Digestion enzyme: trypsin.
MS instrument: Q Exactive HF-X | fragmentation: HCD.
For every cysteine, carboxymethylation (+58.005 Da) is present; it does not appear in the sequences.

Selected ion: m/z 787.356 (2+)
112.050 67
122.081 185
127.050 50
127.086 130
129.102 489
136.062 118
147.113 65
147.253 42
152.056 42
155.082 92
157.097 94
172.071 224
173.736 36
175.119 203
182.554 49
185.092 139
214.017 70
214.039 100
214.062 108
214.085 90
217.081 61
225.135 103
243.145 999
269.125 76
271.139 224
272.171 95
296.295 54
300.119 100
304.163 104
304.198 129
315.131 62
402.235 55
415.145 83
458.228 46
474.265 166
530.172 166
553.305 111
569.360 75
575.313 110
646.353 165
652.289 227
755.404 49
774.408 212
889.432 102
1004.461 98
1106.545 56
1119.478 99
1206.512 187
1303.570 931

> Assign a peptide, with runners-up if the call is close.
GGGVPSDDDQATGLER
Posterior probability: 99%

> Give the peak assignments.
129.102 -> internal GV-CO; 157.097 -> internal GV; 172.071 -> b3; 175.119 -> y1; 185.092 -> internal PS; 243.145 -> a4; 271.139 -> b4; 300.119 -> internal PSD; 304.163 -> y2; 315.131 -> internal DQA; 415.145 -> internal PSDD; 474.265 -> y4; 530.172 -> internal PSDDD; 575.313 -> y5; 646.353 -> y6; 652.289 -> y12^2+; 774.408 -> y7; 889.432 -> y8; 1004.461 -> y9; 1119.478 -> y10; 1206.512 -> y11; 1303.570 -> y12